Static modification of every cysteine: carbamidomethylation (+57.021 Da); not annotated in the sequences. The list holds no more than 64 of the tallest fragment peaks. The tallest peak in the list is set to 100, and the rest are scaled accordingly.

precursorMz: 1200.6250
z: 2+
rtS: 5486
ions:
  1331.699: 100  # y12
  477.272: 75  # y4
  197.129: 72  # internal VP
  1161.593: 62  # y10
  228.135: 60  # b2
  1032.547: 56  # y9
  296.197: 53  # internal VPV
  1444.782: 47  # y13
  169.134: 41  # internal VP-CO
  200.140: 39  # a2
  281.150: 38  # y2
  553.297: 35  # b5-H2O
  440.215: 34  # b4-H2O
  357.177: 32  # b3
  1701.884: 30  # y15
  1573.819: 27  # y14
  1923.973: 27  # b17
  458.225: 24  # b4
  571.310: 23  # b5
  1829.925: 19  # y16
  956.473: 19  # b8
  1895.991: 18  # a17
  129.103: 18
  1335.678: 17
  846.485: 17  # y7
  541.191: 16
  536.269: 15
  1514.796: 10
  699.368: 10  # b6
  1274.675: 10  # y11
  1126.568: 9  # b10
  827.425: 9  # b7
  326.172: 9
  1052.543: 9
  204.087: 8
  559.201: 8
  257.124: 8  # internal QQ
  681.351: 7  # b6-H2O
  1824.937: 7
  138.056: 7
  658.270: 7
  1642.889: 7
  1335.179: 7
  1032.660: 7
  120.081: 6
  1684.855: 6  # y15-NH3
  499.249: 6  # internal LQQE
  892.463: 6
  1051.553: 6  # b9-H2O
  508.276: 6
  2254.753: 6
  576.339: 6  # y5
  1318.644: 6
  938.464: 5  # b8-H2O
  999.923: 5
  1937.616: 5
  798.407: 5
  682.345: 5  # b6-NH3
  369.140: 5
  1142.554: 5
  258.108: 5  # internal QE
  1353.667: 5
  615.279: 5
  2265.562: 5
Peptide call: NLETLQQELGIEGENRVPVVY (0.99)
PTMs: none
Chemical formula: C105H170N28O36
Theoretical neutral mass: 2399.2333 Da
Precursor mass error: +0.9 ppm
Matched intensity: 82%
Cleavages seen: 15 of 20
Protein: Mitochondrial inner membrane m-AAA protease component AFG3L2 (AFG3L2, Q9Y4W6)
Position in protein: 225-245
Organism: Homo sapiens
Order not shown by the fragments: N1-L2, G13-E14, N15-R16, P18-V19, V20-Y21

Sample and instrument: In terms of species, the sample is from Homo sapiens. Sample conditions: material: kidney tissue; method: LC-MS/MS, Q Exactive HF. Fragmentation | HCD.